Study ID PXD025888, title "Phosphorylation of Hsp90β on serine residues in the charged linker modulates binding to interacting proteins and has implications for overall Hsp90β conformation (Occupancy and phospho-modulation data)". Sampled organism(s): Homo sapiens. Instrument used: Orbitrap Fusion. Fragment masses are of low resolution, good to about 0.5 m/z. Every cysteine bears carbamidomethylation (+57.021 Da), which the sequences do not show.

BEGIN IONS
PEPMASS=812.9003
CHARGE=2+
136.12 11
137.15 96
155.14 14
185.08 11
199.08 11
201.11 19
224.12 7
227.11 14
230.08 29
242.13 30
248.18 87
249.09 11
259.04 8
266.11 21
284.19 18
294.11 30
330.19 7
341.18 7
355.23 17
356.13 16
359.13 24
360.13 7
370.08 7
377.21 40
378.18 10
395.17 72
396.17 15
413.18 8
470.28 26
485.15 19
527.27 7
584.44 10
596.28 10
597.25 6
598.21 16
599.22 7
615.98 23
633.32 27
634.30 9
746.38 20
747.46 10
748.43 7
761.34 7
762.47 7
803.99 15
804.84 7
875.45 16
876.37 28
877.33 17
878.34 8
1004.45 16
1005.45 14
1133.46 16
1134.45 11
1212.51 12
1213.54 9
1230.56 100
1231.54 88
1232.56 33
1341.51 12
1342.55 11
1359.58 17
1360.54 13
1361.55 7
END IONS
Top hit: EK(+8)EPEEELYDLSK(+8)
Assignment confidence: 99%
Competing matches: none in contention
Chemical formula: C58[13C]12H109N11[15N]4O28; Calculated monoisotopic mass: 1623.7850 Da; Precursor error: +0.6 ppm; Intensity explained: 63%; Taxon: Homo sapiens; Precursor neutral mass: 1623.786 Da; Residues whose order the peaks leave open: E1-K2
Interpreted peaks: 155.14 y1; 242.13 y2; 355.23 y3; 470.28 y4; 633.32 y5; 746.38 y6; 875.45 y7; 1004.45 y8; 1133.46 y9; 1230.56 y10; 615.98 y10²⁺; 1359.58 y11; 266.11 b2; 395.17 b3; 137.15 y1-H2O; 224.12 y2-H2O; 248.18 b2-H2O; 377.21 b3-H2O; 803.99 precursor-H2O²⁺; 136.12 imm. Y; 396.17 b3 isotope; 634.30 y5 isotope; 747.46 y6 isotope; 1134.45 y9 isotope; 1231.54 y10 isotope; 1360.54 y11 isotope